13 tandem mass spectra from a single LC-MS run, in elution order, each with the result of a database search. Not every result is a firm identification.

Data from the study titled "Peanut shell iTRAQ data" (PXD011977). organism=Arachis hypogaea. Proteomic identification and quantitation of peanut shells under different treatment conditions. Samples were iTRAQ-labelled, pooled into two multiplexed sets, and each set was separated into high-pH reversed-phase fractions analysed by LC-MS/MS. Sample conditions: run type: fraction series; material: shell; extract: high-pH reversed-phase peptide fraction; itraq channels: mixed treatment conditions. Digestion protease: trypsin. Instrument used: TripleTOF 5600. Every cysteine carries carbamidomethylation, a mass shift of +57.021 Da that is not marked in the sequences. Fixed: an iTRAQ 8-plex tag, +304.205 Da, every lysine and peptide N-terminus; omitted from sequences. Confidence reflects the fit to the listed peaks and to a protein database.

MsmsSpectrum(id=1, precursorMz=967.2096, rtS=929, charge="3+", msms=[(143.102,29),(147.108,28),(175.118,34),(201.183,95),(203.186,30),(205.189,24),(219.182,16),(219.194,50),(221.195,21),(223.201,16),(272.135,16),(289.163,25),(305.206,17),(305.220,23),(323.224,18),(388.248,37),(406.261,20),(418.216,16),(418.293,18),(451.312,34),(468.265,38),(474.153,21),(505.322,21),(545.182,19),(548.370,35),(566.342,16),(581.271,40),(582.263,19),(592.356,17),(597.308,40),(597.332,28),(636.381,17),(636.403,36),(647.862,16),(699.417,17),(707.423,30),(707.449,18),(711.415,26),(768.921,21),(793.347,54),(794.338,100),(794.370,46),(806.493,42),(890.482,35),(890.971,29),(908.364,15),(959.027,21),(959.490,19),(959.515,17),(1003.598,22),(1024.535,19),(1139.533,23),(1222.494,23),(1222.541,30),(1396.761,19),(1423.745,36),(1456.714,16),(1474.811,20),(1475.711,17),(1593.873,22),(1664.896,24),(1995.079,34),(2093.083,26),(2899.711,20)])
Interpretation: TVVTASSLGCSLPSPSPFTPKR with an M+2 precursor [0.30]; or LWDSSPEPVKKFPWNR with an M+1 precursor [0.15]
Annotated peaks (top candidate):
m/z 175.118: y1
m/z 406.261: b1
m/z 505.322: b2
m/z 1664.896: b14
m/z 2093.083: b18

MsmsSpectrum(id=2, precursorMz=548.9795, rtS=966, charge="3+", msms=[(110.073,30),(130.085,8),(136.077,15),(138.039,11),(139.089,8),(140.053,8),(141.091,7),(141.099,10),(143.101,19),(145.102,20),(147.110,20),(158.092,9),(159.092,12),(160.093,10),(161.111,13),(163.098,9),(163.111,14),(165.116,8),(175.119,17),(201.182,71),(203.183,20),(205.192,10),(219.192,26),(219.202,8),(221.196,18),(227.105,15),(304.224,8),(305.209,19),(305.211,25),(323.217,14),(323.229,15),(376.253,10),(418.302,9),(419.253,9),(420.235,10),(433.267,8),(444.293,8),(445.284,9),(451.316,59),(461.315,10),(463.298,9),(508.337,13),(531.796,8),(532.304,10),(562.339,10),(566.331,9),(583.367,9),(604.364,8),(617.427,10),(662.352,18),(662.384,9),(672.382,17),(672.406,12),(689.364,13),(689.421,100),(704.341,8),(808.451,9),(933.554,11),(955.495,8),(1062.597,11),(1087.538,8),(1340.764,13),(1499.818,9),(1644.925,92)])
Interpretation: RLDFPEMK with an M+1 precursor [0.99]
Modified residues: only the fixed ones
Chemical formula: C60[13C]14H122N18[15N]2O19S
Intensity explained: 20%
Backbone bonds with an ion: 5 of 7
Annotated peaks:
m/z 305.211: tag ion
m/z 451.316: y1
m/z 461.315: b1
m/z 531.796: b6++
m/z 689.421: b3
m/z 808.451: y4

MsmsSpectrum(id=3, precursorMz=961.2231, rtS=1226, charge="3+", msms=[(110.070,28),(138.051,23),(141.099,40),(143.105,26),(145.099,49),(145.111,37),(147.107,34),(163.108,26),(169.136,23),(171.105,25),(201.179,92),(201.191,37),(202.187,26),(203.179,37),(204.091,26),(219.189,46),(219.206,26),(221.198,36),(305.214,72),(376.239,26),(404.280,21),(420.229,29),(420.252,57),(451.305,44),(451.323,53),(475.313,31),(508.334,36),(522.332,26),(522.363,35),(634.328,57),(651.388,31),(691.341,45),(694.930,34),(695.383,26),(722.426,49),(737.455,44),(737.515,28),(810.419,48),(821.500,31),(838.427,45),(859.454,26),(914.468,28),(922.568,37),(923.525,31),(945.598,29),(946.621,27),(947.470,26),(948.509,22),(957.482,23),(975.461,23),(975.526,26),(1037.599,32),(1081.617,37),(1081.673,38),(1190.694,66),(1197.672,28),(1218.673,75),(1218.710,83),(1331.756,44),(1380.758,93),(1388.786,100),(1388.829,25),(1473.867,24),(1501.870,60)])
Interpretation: KGGTEHLGLPVFN(deam)TVAEAK [0.90]; or KGGTEHLGLPVFNTVAEAK with an M+1 precursor [0.05]
Modified residues: deamidation on N13
Chemical formula: C109[13C]21H213N32[15N]3O37
Intensity explained: 26%
Backbone bonds with an ion: 11 of 18
Annotated peaks (top candidate):
m/z 110.070: immonium H
m/z 305.214: tag ion
m/z 451.323: y1
m/z 522.363: y2
m/z 651.388: y3
m/z 722.426: y4
m/z 737.515: b1
m/z 821.500: y5
m/z 922.568: y6
m/z 1037.599: y7
m/z 1218.710: b6
m/z 1380.758: y10
m/z 1388.829: b8
m/z 1501.870: b9

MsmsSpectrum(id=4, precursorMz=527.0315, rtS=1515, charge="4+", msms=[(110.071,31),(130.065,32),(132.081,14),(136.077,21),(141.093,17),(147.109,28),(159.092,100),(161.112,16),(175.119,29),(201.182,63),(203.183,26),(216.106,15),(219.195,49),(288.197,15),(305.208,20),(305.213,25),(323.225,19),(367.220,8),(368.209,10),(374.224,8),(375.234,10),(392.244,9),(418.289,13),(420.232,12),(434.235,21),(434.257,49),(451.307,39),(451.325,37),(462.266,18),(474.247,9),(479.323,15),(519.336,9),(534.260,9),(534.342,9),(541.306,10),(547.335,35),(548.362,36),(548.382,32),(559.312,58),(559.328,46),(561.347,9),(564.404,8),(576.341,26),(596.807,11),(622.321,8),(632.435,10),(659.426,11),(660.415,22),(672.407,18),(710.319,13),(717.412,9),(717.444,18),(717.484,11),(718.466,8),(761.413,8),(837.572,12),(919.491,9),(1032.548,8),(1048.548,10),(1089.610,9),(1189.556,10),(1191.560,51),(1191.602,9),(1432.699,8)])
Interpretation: RN(deam)GQWEDLQIPSSIR with an M+1 precursor [0.90]
Modified residues: deamidation on N2
Chemical formula: C84[13C]7H146N27[15N]O29
Intensity explained: 31%
Backbone bonds with an ion: 9 of 14
Annotated peaks:
m/z 159.092: immonium W
m/z 175.119: y1
m/z 305.213: tag ion
m/z 375.234: y3
m/z 462.266: y4
m/z 474.247: b5++
m/z 541.306: y5-H2O
m/z 559.312: b2-NH3
m/z 559.328: y5
m/z 576.341: b2
m/z 672.407: y6
m/z 761.413: b4
m/z 1191.560: b7
m/z 1432.699: b9

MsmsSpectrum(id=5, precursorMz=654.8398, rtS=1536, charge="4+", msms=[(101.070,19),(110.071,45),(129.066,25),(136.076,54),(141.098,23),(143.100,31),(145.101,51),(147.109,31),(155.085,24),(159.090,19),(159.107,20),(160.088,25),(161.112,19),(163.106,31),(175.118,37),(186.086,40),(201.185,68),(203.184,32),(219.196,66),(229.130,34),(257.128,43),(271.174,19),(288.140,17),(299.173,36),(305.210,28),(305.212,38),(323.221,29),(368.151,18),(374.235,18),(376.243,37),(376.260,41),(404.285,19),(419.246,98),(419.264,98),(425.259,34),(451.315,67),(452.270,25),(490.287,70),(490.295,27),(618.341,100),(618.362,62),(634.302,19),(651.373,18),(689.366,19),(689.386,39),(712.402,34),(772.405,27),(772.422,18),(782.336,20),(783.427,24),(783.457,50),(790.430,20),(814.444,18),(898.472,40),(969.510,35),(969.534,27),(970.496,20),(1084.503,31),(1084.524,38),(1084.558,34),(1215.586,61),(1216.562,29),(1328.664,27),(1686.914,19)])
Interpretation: NAQATQAGGAIIMDADATSVLHR with an M+1 precursor [0.90]; or NAQATQ(deam)AGGAIIMDADATSVLHR [0.10]
Modified residues: only the fixed ones
Chemical formula: C102[13C]7H183N34[15N]O37S
Intensity explained: 37%
Backbone bonds with an ion: 14 of 22
Annotated peaks (top candidate):
m/z 101.070: immonium Q
m/z 110.071: immonium H
m/z 175.118: y1
m/z 186.086: internal-AGG
m/z 299.173: internal-GGAI
m/z 305.212: tag ion
m/z 419.264: b1
m/z 425.259: y3
m/z 490.295: b2
m/z 618.341: b3
m/z 689.386: b4
m/z 712.402: y6
m/z 772.422: b5-H2O
m/z 783.457: y7
m/z 790.430: b5
m/z 898.472: y8
m/z 969.510: y9
m/z 1084.524: y10
m/z 1215.586: y11
m/z 1328.664: y12

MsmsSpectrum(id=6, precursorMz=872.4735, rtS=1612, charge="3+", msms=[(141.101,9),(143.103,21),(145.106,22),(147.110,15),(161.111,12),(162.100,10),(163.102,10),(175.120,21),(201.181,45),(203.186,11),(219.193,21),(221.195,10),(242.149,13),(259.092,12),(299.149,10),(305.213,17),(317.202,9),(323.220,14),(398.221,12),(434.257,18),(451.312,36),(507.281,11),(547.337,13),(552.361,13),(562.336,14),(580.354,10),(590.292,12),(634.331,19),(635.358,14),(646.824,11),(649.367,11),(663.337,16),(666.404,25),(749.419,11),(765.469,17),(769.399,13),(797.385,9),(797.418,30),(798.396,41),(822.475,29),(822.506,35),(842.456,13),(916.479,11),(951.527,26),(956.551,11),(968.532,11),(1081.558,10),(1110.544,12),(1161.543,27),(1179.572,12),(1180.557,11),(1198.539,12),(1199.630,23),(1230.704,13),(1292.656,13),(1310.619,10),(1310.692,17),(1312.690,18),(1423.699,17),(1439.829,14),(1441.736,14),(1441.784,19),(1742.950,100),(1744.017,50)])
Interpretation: SNQYPN(deam)TSLIQIEGVNTK [0.40]; or SN(deam)QYPNTSLIQIEGVNTK [0.25]; or SNQYPNTSLIQIEGVNTK with an M+1 precursor [0.10]; or SNQ(deam)YPNTSLIQIEGVNTK [0.05]
Annotated peaks (top candidate):
m/z 305.213: tag ion
m/z 451.312: y1
m/z 552.361: y2
m/z 634.331: b3
m/z 649.367: y3-NH3
m/z 666.404: y3
m/z 765.469: y4
m/z 797.418: b4
m/z 822.506: y5
m/z 951.527: y6
m/z 1110.544: b7
m/z 1179.572: b8-H2O
m/z 1180.557: b8-NH3
m/z 1292.656: b9-H2O
m/z 1310.619: b9
m/z 1423.699: b10

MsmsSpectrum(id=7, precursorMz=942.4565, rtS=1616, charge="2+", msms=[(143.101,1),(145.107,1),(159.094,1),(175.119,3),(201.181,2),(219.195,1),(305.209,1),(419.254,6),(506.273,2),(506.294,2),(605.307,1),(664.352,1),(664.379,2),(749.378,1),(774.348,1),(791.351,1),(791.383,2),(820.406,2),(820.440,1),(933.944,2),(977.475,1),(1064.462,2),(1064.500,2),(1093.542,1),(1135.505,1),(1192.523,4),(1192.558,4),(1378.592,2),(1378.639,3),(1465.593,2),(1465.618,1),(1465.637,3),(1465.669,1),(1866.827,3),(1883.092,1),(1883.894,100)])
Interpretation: NSWGASWGED(-h2o)GYIR [0.85]
Modified residues: dehydration on D10
Chemical formula: C78[13C]7H118N23[15N]O25
Intensity explained: 82%
Backbone bonds with an ion: 8 of 13
Annotated peaks:
m/z 159.094: immonium W
m/z 175.119: y1
m/z 305.209: tag ion
m/z 419.254: b1
m/z 506.294: b2
m/z 605.307: y5
m/z 664.379: a3
m/z 749.378: b4
m/z 774.348: y7-NH3
m/z 791.383: y7
m/z 820.440: b5
m/z 933.944: prec-NH3++
m/z 1064.462: y9
m/z 1093.542: b7
m/z 1135.505: y10
m/z 1192.523: y11
m/z 1378.639: y12
m/z 1465.637: y13
m/z 1883.894: prec

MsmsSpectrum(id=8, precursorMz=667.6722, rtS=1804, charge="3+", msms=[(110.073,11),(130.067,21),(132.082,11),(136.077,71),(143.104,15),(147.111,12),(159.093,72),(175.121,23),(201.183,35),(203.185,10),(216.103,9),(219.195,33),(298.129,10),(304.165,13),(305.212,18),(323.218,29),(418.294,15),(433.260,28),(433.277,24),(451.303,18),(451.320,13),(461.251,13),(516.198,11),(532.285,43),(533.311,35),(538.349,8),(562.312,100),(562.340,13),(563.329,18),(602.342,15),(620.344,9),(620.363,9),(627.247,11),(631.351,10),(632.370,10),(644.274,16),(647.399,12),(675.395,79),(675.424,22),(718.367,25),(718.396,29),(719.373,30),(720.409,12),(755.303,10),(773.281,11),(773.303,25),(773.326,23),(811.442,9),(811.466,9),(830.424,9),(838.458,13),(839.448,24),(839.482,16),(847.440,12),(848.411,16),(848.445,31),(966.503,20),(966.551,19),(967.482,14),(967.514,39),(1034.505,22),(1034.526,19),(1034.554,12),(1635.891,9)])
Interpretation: QELYQ(deam)WESVAQSAR with an M+1 precursor [0.85]
Modified residues: deamidation on Q5
Chemical formula: C81[13C]7H134N23[15N]O29
Intensity explained: 42%
Backbone bonds with an ion: 11 of 13
Annotated peaks:
m/z 136.077: immonium Y
m/z 159.093: immonium W
m/z 175.121: y1
m/z 433.277: b1
m/z 461.251: y4
m/z 532.285: y5
m/z 562.312: b2
m/z 631.351: y6
m/z 647.399: a3
m/z 675.395: b3
m/z 718.396: y7
m/z 830.424: y8-NH3
m/z 838.458: b4
m/z 847.440: y8
m/z 848.445: y8 isotope
m/z 967.514: b5

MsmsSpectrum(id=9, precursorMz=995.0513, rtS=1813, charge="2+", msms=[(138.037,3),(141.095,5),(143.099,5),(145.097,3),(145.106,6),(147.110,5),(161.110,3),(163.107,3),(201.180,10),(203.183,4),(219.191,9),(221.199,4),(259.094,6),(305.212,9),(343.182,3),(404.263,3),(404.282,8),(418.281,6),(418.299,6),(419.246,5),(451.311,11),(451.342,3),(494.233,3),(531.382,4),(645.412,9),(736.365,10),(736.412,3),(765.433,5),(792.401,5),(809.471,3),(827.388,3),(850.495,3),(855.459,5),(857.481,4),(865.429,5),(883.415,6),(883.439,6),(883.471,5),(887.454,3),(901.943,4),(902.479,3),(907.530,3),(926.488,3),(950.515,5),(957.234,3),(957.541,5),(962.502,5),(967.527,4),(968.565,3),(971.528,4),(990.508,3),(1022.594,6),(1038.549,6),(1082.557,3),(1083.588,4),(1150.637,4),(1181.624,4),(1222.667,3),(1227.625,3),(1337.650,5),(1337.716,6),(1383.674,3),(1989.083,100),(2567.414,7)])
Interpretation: ILNYVN(deam)QLCDK [0.80]
Annotated peaks:
m/z 305.212: tag ion
m/z 418.299: b1
m/z 451.311: y1
m/z 531.382: b2
m/z 645.412: b3
m/z 950.515: y5-NH3
m/z 967.527: y5
m/z 1022.594: b6
m/z 1082.557: y6
m/z 1150.637: b7
m/z 1181.624: y7

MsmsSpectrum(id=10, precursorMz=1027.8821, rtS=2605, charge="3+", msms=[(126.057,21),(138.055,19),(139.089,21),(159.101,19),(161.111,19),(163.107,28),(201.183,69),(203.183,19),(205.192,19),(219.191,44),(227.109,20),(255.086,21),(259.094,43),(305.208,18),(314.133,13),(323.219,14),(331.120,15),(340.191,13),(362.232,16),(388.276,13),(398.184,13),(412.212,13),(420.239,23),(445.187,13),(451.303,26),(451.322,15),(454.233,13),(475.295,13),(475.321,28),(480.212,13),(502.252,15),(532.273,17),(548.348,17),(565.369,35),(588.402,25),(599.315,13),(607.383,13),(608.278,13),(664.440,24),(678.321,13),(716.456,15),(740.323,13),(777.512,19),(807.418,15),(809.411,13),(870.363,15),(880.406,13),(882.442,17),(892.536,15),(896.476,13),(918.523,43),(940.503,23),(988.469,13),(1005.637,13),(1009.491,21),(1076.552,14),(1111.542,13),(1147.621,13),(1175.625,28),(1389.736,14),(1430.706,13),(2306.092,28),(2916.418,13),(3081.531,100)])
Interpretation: GLLQSDQELFSTSGADTIDIVNK and a sodium ion in place of a proton (+21.982 Da), position not fixed by the fragments [0.90]
Annotated peaks:
m/z 362.232: b1
m/z 451.322: y1
m/z 475.321: b2
m/z 565.369: y2
m/z 588.402: b3
m/z 664.440: y3
m/z 716.456: b4
m/z 777.512: y4
m/z 892.536: y5
m/z 918.523: b6
m/z 1005.637: y6
m/z 1175.625: b8

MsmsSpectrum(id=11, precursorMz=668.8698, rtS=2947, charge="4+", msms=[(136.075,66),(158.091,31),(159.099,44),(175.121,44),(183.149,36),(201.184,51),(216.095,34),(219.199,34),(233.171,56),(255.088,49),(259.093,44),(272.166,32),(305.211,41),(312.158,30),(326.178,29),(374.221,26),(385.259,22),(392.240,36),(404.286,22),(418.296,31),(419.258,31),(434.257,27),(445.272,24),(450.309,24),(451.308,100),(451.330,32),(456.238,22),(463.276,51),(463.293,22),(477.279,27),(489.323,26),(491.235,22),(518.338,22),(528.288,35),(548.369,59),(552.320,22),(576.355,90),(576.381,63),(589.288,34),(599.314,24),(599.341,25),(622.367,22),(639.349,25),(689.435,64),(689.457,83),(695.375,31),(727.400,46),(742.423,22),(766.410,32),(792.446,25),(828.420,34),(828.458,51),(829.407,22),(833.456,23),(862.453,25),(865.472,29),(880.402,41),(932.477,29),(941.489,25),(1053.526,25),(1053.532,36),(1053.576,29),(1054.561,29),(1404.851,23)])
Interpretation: SAILPLSQYLLDPQTQAQQPR with an M+1 precursor [0.80]; or SAILPLSQ(deam)YLLDPQTQAQQPR [0.10]
Annotated peaks (top candidate):
m/z 136.075: immonium Y
m/z 158.091: y1-NH3
m/z 175.121: y1
m/z 272.166: y2
m/z 305.211: tag ion
m/z 392.240: b1
m/z 445.272: b2-H2O
m/z 463.276: b2
m/z 528.288: y4
m/z 548.369: a3
m/z 576.355: b3
m/z 589.288: internal-PLSQY
m/z 599.314: y5
m/z 689.457: b4
m/z 828.420: y7
m/z 1053.532: y9

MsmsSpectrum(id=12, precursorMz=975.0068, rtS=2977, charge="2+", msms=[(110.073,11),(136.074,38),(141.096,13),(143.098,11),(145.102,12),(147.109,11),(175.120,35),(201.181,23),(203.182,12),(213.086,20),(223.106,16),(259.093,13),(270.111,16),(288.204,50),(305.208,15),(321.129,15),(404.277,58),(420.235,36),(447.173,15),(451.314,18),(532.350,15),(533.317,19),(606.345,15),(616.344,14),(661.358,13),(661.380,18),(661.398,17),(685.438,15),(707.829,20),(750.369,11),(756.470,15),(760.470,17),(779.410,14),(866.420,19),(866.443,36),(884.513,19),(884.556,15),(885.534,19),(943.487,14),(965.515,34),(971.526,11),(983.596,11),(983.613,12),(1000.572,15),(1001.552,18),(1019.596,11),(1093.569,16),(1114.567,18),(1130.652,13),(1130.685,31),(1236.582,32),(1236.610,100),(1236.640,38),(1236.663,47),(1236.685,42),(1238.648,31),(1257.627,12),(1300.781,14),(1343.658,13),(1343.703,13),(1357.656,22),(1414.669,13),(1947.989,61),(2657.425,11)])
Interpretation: VMAIGDN(deam)IETYYVR [0.45]
Annotated peaks:
m/z 136.074: immonium Y
m/z 175.120: y1
m/z 404.277: b1
m/z 943.487: y7
m/z 1343.658: y11
m/z 1414.669: y12

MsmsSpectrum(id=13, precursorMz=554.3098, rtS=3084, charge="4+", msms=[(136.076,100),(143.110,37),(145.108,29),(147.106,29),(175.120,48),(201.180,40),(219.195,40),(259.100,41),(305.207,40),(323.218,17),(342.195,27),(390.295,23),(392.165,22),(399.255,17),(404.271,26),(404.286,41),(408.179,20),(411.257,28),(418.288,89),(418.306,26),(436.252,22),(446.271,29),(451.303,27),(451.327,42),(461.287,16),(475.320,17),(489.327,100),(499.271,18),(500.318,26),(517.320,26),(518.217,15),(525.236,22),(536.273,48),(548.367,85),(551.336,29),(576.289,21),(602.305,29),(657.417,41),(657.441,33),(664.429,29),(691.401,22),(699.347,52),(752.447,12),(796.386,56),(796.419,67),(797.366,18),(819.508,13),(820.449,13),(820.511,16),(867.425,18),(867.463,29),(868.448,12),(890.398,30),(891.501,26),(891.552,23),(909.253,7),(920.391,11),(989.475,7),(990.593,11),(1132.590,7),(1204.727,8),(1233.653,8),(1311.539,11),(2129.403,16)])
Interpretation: LAPAYAVAGNIAPYFVDR with an M+2 precursor [0.95]; or LAPAYAVAGN(deam)IAPYFVDR with an M+1 precursor [0.05]
Modified residues: only the fixed ones
Chemical formula: C97[13C]7H158N25[15N]O27
Intensity explained: 35%
Backbone bonds with an ion: 11 of 17
Annotated peaks (top candidate):
m/z 136.076: immonium Y
m/z 175.120: y1
m/z 305.207: tag ion
m/z 390.295: a1
m/z 418.288: b1
m/z 489.327: b2
m/z 536.273: y4
m/z 576.289: y10++
m/z 657.417: b4
m/z 699.347: y5
m/z 796.386: y6
m/z 867.425: y7
m/z 891.501: b6
m/z 990.593: b7